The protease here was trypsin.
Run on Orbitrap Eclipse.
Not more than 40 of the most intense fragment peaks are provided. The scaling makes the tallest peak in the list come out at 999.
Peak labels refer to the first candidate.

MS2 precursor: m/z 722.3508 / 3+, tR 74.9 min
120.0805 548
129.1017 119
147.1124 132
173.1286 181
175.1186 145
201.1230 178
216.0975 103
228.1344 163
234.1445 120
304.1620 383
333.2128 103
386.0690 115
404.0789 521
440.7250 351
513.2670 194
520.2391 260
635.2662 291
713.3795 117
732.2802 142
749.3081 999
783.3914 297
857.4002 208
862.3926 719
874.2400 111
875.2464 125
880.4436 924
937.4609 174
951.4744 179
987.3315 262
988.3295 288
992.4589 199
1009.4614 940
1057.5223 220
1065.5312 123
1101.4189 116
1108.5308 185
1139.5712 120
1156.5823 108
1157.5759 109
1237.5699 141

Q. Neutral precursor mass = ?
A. 2164.031 Da, from (m/z − 1.00728) × 3.

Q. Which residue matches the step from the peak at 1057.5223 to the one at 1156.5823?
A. Observed 99.0600, residue mass 99.0684, matched to valine (V).

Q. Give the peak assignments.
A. 175.1186 y1 +R; 304.1620 y2 +E; 520.2391 y4 +TD; 635.2662 y5 +D; 749.3081 y6 +N; 862.3926 y7 +L; 1009.4614 y8 +F; 1108.5308 y9 +V; 1237.5699 y10 +E; 201.1230 b2 +LS; 713.3795 b7; 1057.5223 b10 +SQE; 1156.5823 b11 +V; 732.2802 y6-NH3; 783.3914 b8-NH3; 1139.5712 b11-NH3; 173.1286 a2; 216.0975 int(QS); 228.1344 int(LN); 513.2670 int(PSSLQ); 120.0805 imm(F); 1157.5759 b11 M+1

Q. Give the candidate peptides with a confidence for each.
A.
1. LSPSSLQSQEVFLNDTDER, probability 0.99

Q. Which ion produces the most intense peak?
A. For m/z 749.3081, the assignment is y6: the last 6 residues (NDTDER), charge 1+.

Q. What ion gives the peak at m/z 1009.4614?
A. The annotation at m/z 1009.4614 is y8, which stands for the last 8 residues (FLNDTDER), charge 1+.

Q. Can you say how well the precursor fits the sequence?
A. With a calculated m/z of 722.3501, the error comes to +1.0 ppm.

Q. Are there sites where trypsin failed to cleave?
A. None were missed.